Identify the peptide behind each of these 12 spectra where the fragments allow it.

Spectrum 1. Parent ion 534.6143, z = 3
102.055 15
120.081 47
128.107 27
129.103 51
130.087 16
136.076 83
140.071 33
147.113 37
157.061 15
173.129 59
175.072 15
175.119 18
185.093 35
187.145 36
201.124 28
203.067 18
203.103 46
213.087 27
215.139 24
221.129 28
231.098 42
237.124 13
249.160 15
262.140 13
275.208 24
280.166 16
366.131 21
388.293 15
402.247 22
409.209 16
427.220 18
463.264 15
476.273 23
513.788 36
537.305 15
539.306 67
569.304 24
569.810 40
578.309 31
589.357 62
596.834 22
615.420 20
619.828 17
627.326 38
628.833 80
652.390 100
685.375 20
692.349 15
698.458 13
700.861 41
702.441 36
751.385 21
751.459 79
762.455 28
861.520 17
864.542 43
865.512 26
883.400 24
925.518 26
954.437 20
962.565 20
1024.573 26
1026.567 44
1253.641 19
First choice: VTFDNC(+57.02)LVLHNIR via the M+1 peak (near certain, 99%)
Formula: C70H113N21O20S
Theoretical neutral mass: 1599.8191 Da
Matched intensity: 33%
Precursor neutral mass: 1600.821 Da (M+1 peak)
Fragment matches: 120.081 [F immonium] | 173.129 [a2] | 175.119 [y1] | 201.124 [b2] | 402.247 [y3] | 539.306 [y4] | 569.810 [y9++] | 627.326 [y10++] | 652.390 [y5] | 692.349 [y11-NH3++] | 700.861 [y11++] | 751.385 [y12++] | 751.459 [y6] | 864.542 [y7] | 1024.573 [y8] | 1253.641 [y10]

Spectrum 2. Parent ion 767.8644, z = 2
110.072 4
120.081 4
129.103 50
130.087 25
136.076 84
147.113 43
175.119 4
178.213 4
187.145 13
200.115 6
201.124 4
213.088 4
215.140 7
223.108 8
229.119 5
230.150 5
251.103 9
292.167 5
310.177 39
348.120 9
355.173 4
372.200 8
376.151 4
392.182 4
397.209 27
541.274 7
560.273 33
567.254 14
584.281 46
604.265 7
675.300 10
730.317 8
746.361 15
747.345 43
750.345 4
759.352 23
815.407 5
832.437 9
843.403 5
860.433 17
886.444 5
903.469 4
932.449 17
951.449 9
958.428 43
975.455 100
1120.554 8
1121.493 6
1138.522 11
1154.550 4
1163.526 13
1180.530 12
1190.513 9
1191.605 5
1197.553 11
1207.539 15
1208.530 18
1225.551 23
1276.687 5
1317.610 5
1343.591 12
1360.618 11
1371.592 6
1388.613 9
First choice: (+42.01)-RATPDYIDYSYK via the M+1 peak (near certain, 99%)
Formula: C70H100N16O23
Theoretical neutral mass: 1532.7147 Da
Matched intensity: 40%
Precursor neutral mass: 1533.714 Da (M+1 peak)
Fragment matches: 129.103 [y1-H2O] | 130.087 [y1-NH3] | 136.076 [Y immonium] | 147.113 [y1] | 292.167 [y2-H2O] | 310.177 [y2] | 376.151 [int(PDY)] | 392.182 [int(DYI)] | 397.209 [y3] | 560.273 [y4] | 604.265 [b10-NH3++] | 675.300 [y5] | 951.449 [y7] | 1163.526 [y9] | 1207.539 [b10-NH3] | 1208.530 [b10-NH3 isotope] | 1317.610 [y11-H2O]

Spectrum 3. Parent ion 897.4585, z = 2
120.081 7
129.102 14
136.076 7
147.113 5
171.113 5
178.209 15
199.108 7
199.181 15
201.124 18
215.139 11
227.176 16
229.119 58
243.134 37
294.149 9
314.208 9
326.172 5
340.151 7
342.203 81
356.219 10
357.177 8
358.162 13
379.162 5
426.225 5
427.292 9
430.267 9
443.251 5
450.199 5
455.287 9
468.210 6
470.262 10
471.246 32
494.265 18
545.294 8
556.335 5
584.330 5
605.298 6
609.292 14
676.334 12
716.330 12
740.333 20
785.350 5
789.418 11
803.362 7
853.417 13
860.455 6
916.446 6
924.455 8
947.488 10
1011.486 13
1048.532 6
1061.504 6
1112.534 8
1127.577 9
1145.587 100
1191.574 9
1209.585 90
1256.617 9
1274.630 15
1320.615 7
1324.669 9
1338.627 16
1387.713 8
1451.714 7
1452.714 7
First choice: IDILEPTSALMDSLM(+15.99)K via the M+1 peak (near certain, 99%)
Formula: C77H133N17O27S2
Theoretical neutral mass: 1791.8998 Da
Matched intensity: 85%
Precursor neutral mass: 1792.902 Da (M+1 peak)
Fragment matches: 129.102 [y1-H2O] | 147.113 [y1] | 171.113 [int(PT-CO)] | 199.108 [int(PT)] | 199.181 [int(IL-CO)] | 201.124 [a2] | 215.139 [int(LE-CO)] | 227.176 [int(IL)] | 229.119 [b2] | 243.134 [int(LE)] | 294.149 [y2] | 314.208 [a3] | 342.203 [b3] | 356.219 [int(ILE)] | 357.177 [int(PTSA)] | 427.292 [a4] | 430.267 [y4-CH4SO] | 455.287 [b4] | 470.262 [int(PTSAL)] | 471.246 [int(DILE)] | 494.265 [y4] | 545.294 [y5-CH4SO] | 556.335 [a5] | 584.330 [b5] | 605.298 [y11++] | 609.292 [y5] | 676.334 [y6-CH4SO] | 740.333 [y6] | 789.418 [y7-CH4SO] | 853.417 [y7] | 860.455 [y8-CH4SO] | 924.455 [y8] | 947.488 [y9-CH4SO] | 1011.486 [y9] | 1048.532 [y10-CH4SO] | 1112.534 [y10] | 1145.587 [y11-CH4SO] | 1191.574 [y11-H2O] | 1209.585 [y11] | 1274.630 [y12-CH4SO] | 1320.615 [y12-H2O] | 1338.627 [y12] | 1387.713 [y13-CH4SO] | 1451.714 [y13] | 1452.714 [y13 isotope]

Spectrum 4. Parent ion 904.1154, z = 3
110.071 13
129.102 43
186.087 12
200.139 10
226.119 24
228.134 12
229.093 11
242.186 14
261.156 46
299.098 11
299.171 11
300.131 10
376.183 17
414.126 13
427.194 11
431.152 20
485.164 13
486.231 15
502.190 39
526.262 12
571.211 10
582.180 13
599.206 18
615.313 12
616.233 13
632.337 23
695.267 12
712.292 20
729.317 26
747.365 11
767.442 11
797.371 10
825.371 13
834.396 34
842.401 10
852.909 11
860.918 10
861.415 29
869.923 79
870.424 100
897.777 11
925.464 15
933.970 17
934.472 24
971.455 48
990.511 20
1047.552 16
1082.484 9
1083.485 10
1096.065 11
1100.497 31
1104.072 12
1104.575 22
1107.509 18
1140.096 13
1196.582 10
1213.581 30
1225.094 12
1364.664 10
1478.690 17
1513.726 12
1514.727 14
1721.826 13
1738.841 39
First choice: no confident match
Precursor neutral mass: 2709.324 Da

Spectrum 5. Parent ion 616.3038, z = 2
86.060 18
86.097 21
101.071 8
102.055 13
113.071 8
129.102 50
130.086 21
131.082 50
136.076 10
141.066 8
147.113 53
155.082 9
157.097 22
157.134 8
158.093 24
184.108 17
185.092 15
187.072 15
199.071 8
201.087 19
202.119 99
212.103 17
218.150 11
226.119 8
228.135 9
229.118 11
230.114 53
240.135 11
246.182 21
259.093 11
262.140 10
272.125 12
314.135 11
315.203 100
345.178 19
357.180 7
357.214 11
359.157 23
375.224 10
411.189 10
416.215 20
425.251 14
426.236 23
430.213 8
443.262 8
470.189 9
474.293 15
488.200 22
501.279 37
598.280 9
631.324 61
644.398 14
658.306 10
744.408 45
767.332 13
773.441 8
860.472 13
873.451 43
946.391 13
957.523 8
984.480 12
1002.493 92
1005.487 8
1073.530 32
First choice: none found
Precursor neutral mass: 1230.593 Da

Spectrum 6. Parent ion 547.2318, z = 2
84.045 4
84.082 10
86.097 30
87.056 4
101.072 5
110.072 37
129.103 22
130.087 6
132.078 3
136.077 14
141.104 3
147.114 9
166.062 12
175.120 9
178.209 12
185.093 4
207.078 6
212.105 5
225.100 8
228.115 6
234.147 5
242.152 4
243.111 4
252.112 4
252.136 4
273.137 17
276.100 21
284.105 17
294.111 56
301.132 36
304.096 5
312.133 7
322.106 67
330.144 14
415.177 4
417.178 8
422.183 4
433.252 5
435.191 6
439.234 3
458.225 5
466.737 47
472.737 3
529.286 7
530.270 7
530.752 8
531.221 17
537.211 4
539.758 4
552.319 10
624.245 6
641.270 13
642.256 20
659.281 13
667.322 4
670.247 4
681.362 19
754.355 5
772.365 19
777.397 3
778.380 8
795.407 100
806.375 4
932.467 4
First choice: no reliable match
Precursor neutral mass: 1092.449 Da

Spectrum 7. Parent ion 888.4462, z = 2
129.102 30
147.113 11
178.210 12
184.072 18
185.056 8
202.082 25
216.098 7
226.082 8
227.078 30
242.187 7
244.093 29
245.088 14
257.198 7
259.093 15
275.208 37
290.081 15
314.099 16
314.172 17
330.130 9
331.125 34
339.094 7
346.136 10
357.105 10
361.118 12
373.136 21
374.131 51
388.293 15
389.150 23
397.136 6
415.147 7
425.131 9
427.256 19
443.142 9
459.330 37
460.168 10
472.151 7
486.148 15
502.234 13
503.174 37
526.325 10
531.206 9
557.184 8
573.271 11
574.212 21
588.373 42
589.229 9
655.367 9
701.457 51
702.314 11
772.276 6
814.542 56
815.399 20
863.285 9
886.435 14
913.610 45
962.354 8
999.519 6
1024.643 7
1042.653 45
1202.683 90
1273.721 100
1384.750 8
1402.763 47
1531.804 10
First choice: (+42.01)-SN(+0.98)EEAC(+57.02)EVIIEAIKK (very likely, 90%)
Formula: C75H126N18O29S
Theoretical neutral mass: 1774.8659 Da
Matched intensity: 58%
Precursor neutral mass: 1774.878 Da
Fragment matches: 129.102 [y1-H2O] | 147.113 [y1] | 242.187 [int(IK)] | 257.198 [y2-H2O] | 259.093 [int(EE)] | 275.208 [y2] | 290.081 [int(C(+57.02)E)] | 314.172 [int(IEA)] | 330.130 [int(EEA)] | 361.118 [int(EAC(+57.02))] | 388.293 [y3] | 389.150 [int(C(+57.02)EV)] | 427.256 [int(IIEA)] | 459.330 [y4] | 502.234 [int(C(+57.02)EVI)] | 588.373 [y5] | 701.457 [y6] | 814.542 [y7] | 913.610 [y8] | 1024.643 [y9-H2O] | 1042.653 [y9] | 1202.683 [y10] | 1273.721 [y11] | 1384.750 [y12-H2O] | 1402.763 [y12] | 1531.804 [y13]

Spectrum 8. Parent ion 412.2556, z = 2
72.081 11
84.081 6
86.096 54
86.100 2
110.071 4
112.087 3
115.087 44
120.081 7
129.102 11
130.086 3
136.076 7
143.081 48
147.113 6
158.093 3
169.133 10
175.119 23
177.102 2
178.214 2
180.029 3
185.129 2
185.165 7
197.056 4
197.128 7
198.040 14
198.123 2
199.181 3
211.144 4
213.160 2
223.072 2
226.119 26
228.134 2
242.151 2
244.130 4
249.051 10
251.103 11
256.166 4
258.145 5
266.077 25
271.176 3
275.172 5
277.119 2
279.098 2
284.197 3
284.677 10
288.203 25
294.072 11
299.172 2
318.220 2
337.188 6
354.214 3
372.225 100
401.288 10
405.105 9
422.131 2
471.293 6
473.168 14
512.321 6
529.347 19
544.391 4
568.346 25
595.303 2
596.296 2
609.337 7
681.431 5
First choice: (+42.01)-VLPVPQK via the M+1 peak (very likely, 90%)
Formula: C39H67N9O10
Theoretical neutral mass: 821.5011 Da
Matched intensity: 37%
Precursor neutral mass: 822.497 Da (M+1 peak)
Fragment matches: 72.081 [V immonium] | 84.081 [K-NH3 immonium] | 86.096 [L/I immonium] | 129.102 [y1-H2O] | 130.086 [y1-NH3] | 147.113 [y1] | 258.145 [y2-NH3] | 275.172 [y2] | 284.677 [y5++] | 354.214 [y3-H2O] | 372.225 [y3] | 471.293 [y4] | 568.346 [y5] | 681.431 [y6]

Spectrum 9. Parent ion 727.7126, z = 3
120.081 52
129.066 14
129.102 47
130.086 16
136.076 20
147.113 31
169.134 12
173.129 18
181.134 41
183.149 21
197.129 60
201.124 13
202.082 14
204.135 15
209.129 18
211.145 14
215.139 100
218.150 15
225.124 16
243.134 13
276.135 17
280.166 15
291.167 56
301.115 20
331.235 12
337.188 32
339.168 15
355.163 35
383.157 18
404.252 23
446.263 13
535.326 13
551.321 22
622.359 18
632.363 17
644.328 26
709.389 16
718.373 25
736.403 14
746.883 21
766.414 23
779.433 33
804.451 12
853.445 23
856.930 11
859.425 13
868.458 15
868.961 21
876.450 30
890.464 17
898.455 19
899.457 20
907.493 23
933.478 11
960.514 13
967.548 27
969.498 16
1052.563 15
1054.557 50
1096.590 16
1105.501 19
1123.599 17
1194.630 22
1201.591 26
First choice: no confident match
Precursor neutral mass: 2180.116 Da

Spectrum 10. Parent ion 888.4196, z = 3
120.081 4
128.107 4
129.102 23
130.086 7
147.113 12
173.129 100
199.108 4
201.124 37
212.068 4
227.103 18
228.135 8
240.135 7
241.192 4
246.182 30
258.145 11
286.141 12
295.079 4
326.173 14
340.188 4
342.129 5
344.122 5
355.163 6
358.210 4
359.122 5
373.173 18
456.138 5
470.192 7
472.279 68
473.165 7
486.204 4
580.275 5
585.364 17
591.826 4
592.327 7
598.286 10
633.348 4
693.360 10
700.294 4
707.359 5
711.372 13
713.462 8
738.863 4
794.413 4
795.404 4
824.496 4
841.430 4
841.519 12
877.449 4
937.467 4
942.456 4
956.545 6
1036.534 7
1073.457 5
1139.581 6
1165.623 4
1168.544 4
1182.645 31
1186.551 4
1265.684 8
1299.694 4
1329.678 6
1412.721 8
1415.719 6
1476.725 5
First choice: none found
Precursor neutral mass: 2662.237 Da

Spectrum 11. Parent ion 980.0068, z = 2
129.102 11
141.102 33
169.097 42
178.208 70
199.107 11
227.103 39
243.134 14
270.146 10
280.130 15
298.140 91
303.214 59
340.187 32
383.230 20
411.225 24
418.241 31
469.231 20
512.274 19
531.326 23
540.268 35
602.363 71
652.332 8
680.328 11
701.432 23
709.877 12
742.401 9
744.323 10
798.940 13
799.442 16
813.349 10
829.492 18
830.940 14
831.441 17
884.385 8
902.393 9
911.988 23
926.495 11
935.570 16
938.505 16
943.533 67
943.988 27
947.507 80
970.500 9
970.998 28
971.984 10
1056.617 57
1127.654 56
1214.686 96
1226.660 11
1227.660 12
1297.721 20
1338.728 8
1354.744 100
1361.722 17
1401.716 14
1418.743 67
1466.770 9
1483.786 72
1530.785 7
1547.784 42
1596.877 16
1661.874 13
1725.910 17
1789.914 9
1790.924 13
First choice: APELEGM(+15.99)SALNQVAIDRK via the M+1 peak (near certain, 99%)
Formula: C82H140N24O29S
Theoretical neutral mass: 1956.9939 Da
Matched intensity: 89%
Precursor neutral mass: 1957.999 Da (M+1 peak)
Fragment matches: 129.102 [y1-H2O] | 141.102 [a2] | 169.097 [b2] | 199.107 [int(PE-CO)] | 227.103 [int(PE)] | 243.134 [int(EL)] | 270.146 [a3] | 280.130 [b3-H2O] | 298.140 [b3] | 303.214 [y2] | 340.187 [int(PEL)] | 383.230 [a4] | 411.225 [b4] | 418.241 [y3] | 469.231 [int(PELE)] | 512.274 [a5] | 531.326 [y4] | 540.268 [b5] | 602.363 [y5] | 680.328 [b7-CH4SO] | 701.432 [y6] | 709.877 [y13++] | 744.323 [b7] | 798.940 [y15-CH4SO++] | 799.442 [y15-CH4SO++ isotope] | 813.349 [b8-H2O] | 829.492 [y7] | 830.940 [y15++] | 831.441 [y15++ isotope] | 884.385 [b9-H2O] | 902.393 [b9] | 911.988 [y17-CH4SO++] | 943.533 [y8] | 943.988 [y17++] | 947.507 [p-CH4SO++] | 970.500 [p-H2O++] | 970.998 [p-NH3++] | 1056.617 [y9] | 1127.654 [y10] | 1214.686 [y11] | 1297.721 [y12-CH4SO] | 1354.744 [y13-CH4SO] | 1361.722 [y12] | 1401.716 [y13-NH3] | 1418.743 [y13] | 1483.786 [y14-CH4SO] | 1547.784 [y14] | 1596.877 [y15-CH4SO] | 1725.910 [y16-CH4SO] | 1789.914 [y16] | 1790.924 [y16 isotope]

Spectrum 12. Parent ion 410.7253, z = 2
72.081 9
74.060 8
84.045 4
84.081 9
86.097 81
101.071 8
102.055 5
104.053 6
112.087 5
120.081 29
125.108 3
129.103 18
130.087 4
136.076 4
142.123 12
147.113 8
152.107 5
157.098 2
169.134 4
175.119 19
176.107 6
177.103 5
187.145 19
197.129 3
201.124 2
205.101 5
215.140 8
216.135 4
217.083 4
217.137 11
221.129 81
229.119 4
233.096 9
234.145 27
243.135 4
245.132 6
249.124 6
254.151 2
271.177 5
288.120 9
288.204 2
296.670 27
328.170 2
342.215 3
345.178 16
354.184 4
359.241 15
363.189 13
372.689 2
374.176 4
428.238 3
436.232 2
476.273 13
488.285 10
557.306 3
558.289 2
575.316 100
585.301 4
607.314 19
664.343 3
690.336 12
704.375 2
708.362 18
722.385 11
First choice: KSELN(+0.98)TK (near certain, 98%)
Formula: C34H61N9O14
Theoretical neutral mass: 819.4338 Da
Matched intensity: 24%
Precursor neutral mass: 819.436 Da
Fragment matches: 74.060 [T immonium] | 84.045 [E-H2O immonium] | 84.081 [K-NH3 immonium] | 86.097 [L/I immonium] | 102.055 [E immonium] | 129.103 [y1-H2O] | 130.087 [y1-NH3] | 147.113 [y1] | 216.135 [b2] | 345.178 [b3] | 363.189 [y3] | 476.273 [y4]

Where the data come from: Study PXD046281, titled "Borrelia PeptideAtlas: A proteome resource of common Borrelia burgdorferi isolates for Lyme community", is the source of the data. Sample organism: Borreliella burgdorferi.